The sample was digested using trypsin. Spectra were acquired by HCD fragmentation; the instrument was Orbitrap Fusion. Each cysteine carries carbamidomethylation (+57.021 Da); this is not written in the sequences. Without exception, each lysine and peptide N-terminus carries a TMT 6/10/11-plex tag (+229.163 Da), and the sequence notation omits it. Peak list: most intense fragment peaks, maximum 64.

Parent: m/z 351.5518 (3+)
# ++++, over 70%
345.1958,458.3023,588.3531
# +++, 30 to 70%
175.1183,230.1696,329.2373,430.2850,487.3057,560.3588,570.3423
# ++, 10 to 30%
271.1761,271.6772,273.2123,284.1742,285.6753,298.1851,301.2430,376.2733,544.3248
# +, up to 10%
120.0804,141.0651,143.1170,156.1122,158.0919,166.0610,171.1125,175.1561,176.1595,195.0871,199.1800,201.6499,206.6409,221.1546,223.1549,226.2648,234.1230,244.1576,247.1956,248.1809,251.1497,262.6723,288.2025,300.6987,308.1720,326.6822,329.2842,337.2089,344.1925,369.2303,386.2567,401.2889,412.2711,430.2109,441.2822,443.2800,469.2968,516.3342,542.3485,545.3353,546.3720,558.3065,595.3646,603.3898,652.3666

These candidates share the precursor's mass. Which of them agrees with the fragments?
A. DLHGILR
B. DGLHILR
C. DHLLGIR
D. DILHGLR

Option: A; peptide: DLHGILR.

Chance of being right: 0.99
Fragment assignments: 158.0919: y_1-NH3+ | 175.1183: y_1+ | 230.1696: cleaved tag | 271.1761: y_2-NH3+ | 288.2025: y_2+ | 298.1851: y_5++ | 308.1720: int. LHG | 326.6822: b_4++ | 345.1958: b_1+ | 401.2889: y_3+ | 430.2850: a_2+ | 441.2822: y_4-NH3+ | 458.3023: y_4+ | 595.3646: y_5+ | 652.3666: b_4+